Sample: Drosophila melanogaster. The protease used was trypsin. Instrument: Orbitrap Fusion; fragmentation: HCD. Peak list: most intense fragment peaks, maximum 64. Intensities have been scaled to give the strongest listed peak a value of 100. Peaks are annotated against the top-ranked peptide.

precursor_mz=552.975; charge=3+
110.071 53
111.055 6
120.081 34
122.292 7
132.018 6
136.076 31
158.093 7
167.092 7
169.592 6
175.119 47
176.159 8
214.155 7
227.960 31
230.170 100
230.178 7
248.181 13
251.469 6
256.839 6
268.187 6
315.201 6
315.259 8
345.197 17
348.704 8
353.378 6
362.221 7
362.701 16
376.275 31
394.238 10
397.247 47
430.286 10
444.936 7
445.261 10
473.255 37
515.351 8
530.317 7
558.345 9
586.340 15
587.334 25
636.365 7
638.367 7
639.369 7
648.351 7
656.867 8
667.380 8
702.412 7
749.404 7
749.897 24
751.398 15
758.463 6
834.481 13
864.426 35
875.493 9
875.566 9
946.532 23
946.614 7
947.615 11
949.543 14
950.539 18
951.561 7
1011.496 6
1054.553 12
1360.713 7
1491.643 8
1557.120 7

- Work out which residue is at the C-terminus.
  Arginine (R).

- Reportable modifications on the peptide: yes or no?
  Yes (a TMT 6/10/11-plex tag on the N-terminus and a TMT 6/10/11-plex tag on K8).

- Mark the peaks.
  175.119	y1+ +R
397.247	y4++ +FNK(tmt)
656.867	y8++
345.197	b1+ +(tmt)-D
473.255	b2+ +Q
586.340	b3+ +I
749.404	b4+ +Y
864.426	b5+ +D
1011.496	b6+ +F
158.093	y1-NH3+
515.351	y2-NH3+
315.201	y3-NH3++
1054.553	y6-NH3+
648.351	y8-NH3++
445.261	a2+
558.345	a3+
120.081	imm(F)
136.076	imm(Y)
230.170	intact tag

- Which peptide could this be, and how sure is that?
  - (tmt)-DQIYDFNK(tmt)R (confident)